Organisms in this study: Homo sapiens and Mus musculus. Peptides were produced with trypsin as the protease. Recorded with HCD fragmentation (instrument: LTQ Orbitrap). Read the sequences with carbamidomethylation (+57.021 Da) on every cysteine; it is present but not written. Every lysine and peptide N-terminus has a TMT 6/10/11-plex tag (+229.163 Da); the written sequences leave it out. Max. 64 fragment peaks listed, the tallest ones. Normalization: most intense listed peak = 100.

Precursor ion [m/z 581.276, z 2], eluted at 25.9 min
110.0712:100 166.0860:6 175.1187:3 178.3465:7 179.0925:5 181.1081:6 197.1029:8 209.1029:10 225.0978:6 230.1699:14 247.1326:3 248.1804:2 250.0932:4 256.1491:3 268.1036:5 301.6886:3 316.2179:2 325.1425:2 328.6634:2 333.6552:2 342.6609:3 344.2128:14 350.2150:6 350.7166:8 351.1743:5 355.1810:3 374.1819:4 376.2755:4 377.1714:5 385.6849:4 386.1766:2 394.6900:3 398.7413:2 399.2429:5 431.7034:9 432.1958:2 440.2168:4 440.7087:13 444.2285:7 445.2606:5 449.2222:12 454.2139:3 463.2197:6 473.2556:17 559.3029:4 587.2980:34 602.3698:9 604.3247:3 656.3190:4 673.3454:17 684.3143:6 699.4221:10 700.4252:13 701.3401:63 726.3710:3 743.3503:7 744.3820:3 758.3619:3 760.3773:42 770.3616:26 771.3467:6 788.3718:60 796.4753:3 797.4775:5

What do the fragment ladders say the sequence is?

For precursor m/z 581.276 and charge 2+: neutral mass 1160.537 Da.

In the b series, reading runs from the N-terminus and begins at a proton (1.007):
b1 344.2128: +343.2055 = N with the terminal +229.16
b2 473.2556: +129.0428 = E
b3 587.2980: +114.0424 = N
b4 701.3401: +114.0421 = N
b5 788.3718: +87.0317 = S
From the end of the b ladder to the whole peptide (MH+, less water): 355.16 = unidentified residues

Sequence with mass gaps: NENNS(355.16 Da).

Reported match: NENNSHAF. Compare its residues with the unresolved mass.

355.16 = HAF (calculated 355.164)
The whole peptide comes to 1160.541 Da, against 1160.537 measured.

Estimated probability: 0.99
Peaks accounted for: 166.0860 y1; 374.1819 y3; 344.2128 b1; 473.2556 b2; 587.2980 b3; 701.3401 b4; 788.3718 b5; 463.2197 b6^2; 684.3143 b4-17; 770.3616 b5-18; 771.3467 b5-17; 454.2139 b6-18^2; 316.2179 a1; 445.2606 a2; 559.3029 a3; 673.3454 a4; 760.3773 a5; 181.1081 HA-28 internal; 197.1029 SH-28 internal; 209.1029 HA internal; 225.0978 SH internal; 110.0712 immonium H; 230.1699 tag ion